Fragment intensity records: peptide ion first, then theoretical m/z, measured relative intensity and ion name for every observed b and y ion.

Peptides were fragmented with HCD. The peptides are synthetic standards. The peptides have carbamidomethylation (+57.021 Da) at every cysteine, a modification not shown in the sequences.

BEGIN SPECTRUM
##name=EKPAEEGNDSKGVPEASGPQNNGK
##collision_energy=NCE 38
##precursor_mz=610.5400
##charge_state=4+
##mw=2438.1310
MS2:
(147.113 0.134) (y1),
(204.134 0.164) (y2),
(258.145 0.057) (b2),
(318.177 0.147) (y3),
(329.169 0.865) (y6²⁺),
(355.198 0.140) (b3),
(357.680 0.239) (y7²⁺),
(401.196 0.072) (y8²⁺),
(426.235 0.186) (b4),
(432.220 0.450) (y4),
(480.232 0.094) (b14³⁺),
(485.709 0.180) (b9²⁺),
(555.277 0.115) (b5),
(560.279 0.238) (y5),
(621.784 0.257) (b12²⁺),
(657.331 1.000) (y6),
(671.318 0.345) (b13²⁺),
(684.320 0.165) (b6),
(714.353 0.525) (y7),
(741.341 0.067) (b7),
(784.365 0.283) (b15²⁺),
(801.385 0.457) (y8),
(855.384 0.137) (b8),
(872.422 0.215) (y9),
(970.411 0.127) (b9),
(1098.517 0.102) (y11),
(1341.628 0.118) (b13)
END SPECTRUM

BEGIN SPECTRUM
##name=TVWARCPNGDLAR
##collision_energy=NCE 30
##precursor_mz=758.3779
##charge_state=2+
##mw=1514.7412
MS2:
(175.119 0.495) (y1),
(201.123 0.116) (b2),
(246.156 0.036) (y2),
(359.240 1.000) (y3),
(387.203 0.050) (b3),
(614.341 0.068) (b5),
(658.320 0.115) (y11²⁺),
(742.384 0.275) (y7),
(774.372 0.048) (b6),
(902.415 0.248) (y8),
(1042.489 0.070) (b9),
(1157.516 0.842) (b10),
(1270.600 0.061) (b11),
(1341.637 0.166) (b12)
END SPECTRUM

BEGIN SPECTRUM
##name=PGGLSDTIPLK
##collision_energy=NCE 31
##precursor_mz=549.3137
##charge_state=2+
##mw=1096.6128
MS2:
(147.113 0.284) (y1),
(155.081 0.248) (b2),
(212.103 0.226) (b3),
(260.197 0.071) (y2),
(325.187 0.169) (b4),
(357.250 1.000) (y3),
(412.219 0.059) (b5),
(470.334 0.043) (y4),
(527.246 0.152) (b6),
(571.381 0.098) (y5),
(628.294 0.086) (b7),
(686.408 0.081) (y6),
(741.378 0.169) (b8),
(773.440 0.314) (y7),
(838.430 0.023) (b9),
(886.524 0.046) (y8),
(943.546 0.170) (y9),
(951.515 0.043) (b10),
(1000.567 0.408) (y10)
END SPECTRUM

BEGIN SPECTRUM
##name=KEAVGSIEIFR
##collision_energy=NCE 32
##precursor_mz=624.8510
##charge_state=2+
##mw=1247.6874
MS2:
(175.119 0.091) (y1),
(258.145 0.140) (b2),
(322.187 0.043) (y2),
(329.182 0.113) (b3),
(411.229 0.019) (y7²⁺),
(428.250 0.102) (b4),
(435.271 0.096) (y3),
(485.272 0.021) (b5),
(564.314 0.077) (y4),
(572.304 0.015) (b6),
(677.398 0.086) (y5),
(685.388 0.014) (b7),
(764.430 0.138) (y6),
(814.430 0.028) (b8),
(821.452 1.000) (y7),
(920.520 0.426) (y8),
(927.515 0.024) (b9),
(991.557 1.000) (y9),
(1074.583 0.005) (b10),
(1120.600 0.638) (y10)
END SPECTRUM